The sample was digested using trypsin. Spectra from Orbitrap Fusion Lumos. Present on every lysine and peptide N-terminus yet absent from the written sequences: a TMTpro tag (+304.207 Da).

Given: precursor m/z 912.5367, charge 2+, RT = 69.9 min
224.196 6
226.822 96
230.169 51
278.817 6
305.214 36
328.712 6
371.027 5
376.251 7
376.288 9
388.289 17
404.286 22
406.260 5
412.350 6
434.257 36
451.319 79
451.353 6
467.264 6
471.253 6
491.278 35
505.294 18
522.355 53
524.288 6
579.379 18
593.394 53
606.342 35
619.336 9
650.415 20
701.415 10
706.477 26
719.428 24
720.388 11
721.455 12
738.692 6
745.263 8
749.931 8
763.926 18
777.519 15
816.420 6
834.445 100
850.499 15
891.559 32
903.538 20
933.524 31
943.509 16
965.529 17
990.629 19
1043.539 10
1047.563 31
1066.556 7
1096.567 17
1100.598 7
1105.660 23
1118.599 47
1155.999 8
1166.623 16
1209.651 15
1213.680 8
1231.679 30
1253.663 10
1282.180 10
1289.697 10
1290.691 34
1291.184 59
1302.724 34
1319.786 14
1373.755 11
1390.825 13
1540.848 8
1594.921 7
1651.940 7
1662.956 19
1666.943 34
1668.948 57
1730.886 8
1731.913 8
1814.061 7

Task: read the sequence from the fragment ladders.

For precursor m/z 912.5367 and charge 2+: neutral mass 1823.059 Da.

y ions read from the C-terminal end; the starting point is water plus a proton (19.018):
y1 451.319: +432.301 = K(+304.21)
y2 522.355: +71.036 = A
y3 593.394: +71.039 = A
y4 706.477: +113.083 = L/I
y5 777.519: +71.042 = A
y6 891.559: +114.040 = N
y7 990.629: +99.070 = V
y8 1105.660: +115.031 = D
y10 1319.786: +214.126 = a gap that may be L/I + T (this step gives no order)
y11 1390.825: +71.039 = A
The whole peptide (MH+) lies 433.24 above the last y ion, matching E with the terminal +304.21

From the N-terminus, the b series, with one proton (1.007) as its origin:
b1 434.257: +433.250 = E with the terminal +304.21
b2 505.294: +71.037 = A
b3 606.342: +101.048 = T
b4 719.428: +113.086 = L/I
b5 834.445: +115.017 = D
b6 933.524: +99.079 = V
b7 1047.563: +114.039 = N
b8 1118.599: +71.036 = A
b9 1231.679: +113.080 = L/I
b10 1302.724: +71.045 = A
b11 1373.755: +71.031 = A
Subtract the last b ion from the whole peptide (MH+, less water): 432.30 = K(+304.21)

Answer: the peptide is EATIDVNALAAK, with calculated mass 1823.065 Da. The ladders do not distinguish L from I.

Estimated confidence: 99%
Explained peaks:
* 834.445 = b5
* 451.319 = y1
* 593.394 = y3
* 522.355 = y2
* 1118.599 = b8
* 305.214 = tag ion
* 434.257 = b1
* 606.342 = b3
* 1302.724 = b10
* 891.559 = y6
* 933.524 = b6
* 1047.563 = b7
* 1231.679 = b9
* 706.477 = y4
* 719.428 = b4
* 1105.660 = y8
* 903.538 = p-H2O 2+
* 990.629 = y7
* 505.294 = b2
* 777.519 = y5
* 1319.786 = y10
* 1390.825 = y11
* 1373.755 = b11
* 701.415 = b4-H2O
* 1213.680 = b9-H2O
* 1100.598 = b8-H2O
* 406.260 = a1